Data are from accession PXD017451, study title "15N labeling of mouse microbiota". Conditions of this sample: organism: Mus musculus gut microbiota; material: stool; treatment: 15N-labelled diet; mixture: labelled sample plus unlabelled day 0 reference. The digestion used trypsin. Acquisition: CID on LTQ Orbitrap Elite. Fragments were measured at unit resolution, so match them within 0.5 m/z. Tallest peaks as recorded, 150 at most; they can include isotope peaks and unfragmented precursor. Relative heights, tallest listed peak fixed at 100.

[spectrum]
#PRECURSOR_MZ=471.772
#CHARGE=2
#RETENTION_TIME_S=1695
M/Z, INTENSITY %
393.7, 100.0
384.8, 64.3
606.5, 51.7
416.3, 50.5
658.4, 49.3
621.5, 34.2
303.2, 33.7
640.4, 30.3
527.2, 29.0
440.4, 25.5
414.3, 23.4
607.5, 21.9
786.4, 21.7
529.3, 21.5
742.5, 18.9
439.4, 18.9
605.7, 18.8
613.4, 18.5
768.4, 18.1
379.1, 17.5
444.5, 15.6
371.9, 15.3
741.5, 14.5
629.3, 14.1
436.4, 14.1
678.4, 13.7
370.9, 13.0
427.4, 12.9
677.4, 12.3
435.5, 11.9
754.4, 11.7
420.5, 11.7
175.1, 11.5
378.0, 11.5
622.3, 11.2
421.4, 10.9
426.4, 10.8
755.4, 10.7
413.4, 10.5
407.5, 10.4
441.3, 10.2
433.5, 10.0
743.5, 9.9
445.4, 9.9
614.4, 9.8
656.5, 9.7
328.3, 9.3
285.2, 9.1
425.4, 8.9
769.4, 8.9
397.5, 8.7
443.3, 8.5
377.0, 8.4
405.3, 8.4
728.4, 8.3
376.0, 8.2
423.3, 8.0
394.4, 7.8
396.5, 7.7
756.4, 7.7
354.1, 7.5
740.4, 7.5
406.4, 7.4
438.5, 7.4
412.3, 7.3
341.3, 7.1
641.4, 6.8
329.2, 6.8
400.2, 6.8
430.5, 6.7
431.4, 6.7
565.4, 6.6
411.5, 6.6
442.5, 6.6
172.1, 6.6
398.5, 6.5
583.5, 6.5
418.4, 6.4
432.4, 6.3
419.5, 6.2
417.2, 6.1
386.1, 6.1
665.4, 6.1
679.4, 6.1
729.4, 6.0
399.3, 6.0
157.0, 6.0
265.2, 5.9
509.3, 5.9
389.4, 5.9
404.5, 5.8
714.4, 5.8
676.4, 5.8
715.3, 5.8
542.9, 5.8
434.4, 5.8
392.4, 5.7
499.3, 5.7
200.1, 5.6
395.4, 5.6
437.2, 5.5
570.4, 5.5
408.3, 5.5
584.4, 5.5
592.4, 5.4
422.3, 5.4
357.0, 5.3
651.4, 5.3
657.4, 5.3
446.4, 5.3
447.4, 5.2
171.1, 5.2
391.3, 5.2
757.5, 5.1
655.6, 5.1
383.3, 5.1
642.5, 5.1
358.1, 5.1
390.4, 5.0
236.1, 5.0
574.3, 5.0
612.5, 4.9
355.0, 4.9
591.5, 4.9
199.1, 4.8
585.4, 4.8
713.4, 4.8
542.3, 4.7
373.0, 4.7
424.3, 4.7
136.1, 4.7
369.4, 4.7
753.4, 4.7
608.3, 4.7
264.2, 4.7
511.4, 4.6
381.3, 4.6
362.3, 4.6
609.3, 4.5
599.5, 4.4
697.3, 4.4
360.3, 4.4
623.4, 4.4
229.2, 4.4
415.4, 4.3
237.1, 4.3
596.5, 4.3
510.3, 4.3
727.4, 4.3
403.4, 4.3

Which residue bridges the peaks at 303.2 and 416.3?
A residue mass of 113.1, that of leucine or isoleucine (L/I), matches the observed gap of 113.1.

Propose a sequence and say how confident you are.
GVQEILQR
Confidence in the match: 99%
Lower-ranked matches: n/a

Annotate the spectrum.
175.1 [y1] | 303.2 [y2] | 416.3 [y3] | 529.3 [y4] | 658.4 [y5] | 786.4 [y6] | 393.7 [y6^2] | 443.3 [y7^2] | 285.2 [b3] | 414.3 [b4] | 527.2 [b5] | 640.4 [b6] | 768.4 [b7] | 509.3 [b5-18] | 415.4 [b4 13C] | 417.2 [y3 13C]

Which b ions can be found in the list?
b3, b4, b5, b6 and b7.

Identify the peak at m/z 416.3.
m/z 416.3, ion y3, the last 3 residues (LQR), charge 1+.

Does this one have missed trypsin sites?
No site was missed.

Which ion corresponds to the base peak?
The identity of the m/z 393.7 peak is y6^2: the last 6 residues (QEILQR), charge 2+.